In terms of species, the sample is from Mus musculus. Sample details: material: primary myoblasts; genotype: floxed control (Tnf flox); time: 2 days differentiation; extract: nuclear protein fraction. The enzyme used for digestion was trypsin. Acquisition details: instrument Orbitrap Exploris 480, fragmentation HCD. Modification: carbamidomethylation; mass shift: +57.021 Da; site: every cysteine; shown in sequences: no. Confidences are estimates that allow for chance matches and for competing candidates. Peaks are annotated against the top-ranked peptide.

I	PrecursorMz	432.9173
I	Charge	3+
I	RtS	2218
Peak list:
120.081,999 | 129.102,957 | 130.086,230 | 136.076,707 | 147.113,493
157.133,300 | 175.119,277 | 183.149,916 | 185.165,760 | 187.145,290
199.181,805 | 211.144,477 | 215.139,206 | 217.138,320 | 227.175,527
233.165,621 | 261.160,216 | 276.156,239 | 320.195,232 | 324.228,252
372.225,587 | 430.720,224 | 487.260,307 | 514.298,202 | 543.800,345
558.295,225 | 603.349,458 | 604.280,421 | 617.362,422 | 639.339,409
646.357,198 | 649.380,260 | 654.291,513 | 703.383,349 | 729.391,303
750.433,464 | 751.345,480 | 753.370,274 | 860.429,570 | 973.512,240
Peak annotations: 147.113 is y1; 372.225 is y4; 729.391 is y7; 860.429 is y8; 430.720 is y8^2+; 973.512 is y9; 487.260 is y9^2+; 543.800 is y10^2+; 211.144 is b2; 324.228 is b3; 129.102 is y1-H2O; 130.086 is y1-NH3; 183.149 is a2
Top hit: PLLLMNDKPAGK
Assignment confidence: 99%
PTMs: none | Formula: C58H101N15O16S | Mass error: +2.3 ppm | Bonds covered: 6 of 11 | From protein: Copine-2 (Cpne2, P59108) | Organism: Mus musculus | Precursor neutral mass: 1295.730 Da | Residues whose order the peaks leave open: P1-L2, N6-K8, P9-G11